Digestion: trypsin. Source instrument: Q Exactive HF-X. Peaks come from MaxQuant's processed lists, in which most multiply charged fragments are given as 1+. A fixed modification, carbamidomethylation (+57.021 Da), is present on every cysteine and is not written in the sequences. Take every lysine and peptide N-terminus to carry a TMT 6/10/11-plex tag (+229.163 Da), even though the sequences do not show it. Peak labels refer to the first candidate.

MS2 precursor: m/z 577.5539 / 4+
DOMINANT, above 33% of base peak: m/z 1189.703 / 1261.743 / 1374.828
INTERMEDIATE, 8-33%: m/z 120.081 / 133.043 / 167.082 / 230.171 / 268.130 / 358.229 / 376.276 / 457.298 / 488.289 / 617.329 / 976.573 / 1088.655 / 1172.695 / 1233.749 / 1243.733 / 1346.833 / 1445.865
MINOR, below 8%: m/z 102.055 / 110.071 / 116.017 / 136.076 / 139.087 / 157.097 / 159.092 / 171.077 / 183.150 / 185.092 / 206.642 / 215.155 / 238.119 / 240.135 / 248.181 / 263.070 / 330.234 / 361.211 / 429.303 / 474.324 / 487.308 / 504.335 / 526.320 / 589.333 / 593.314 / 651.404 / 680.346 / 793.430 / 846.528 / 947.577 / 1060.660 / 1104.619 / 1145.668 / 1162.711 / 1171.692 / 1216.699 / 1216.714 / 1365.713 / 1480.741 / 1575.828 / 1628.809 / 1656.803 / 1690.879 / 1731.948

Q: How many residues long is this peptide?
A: Residue count: 14.

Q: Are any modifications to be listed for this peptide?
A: The answer is no.

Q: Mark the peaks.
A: y1 +K (376.276), y2 +Q (504.335), y3 +F (651.404), y8 (1365.713), y9 +D (1480.741), y11 +PL (1690.879), b1 +Q (358.229), b2 +V (457.298), b3 +C (617.329), b11 (1656.803), y2-NH3 (487.308), y10-H2O (1575.828), a1 (330.234), a2 (429.303), a3 (589.333), a11 (1628.809), imm(E) (102.055), imm(F) (120.081), imm(C(cam)) (133.043), imm(W) (159.092), cleaved tag (230.171)

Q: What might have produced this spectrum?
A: {"QVCPLDNREWEFQK": 0.99}

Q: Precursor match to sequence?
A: Calculated m/z: 577.5544; error: -0.8 ppm.

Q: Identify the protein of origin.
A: E3 ubiquitin-protein ligase RBX1 (RBX1, P62877), residues 92 to 105.

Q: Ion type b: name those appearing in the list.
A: b1, b2, b3 and b11.

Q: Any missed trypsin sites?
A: Missed after R8; count 1.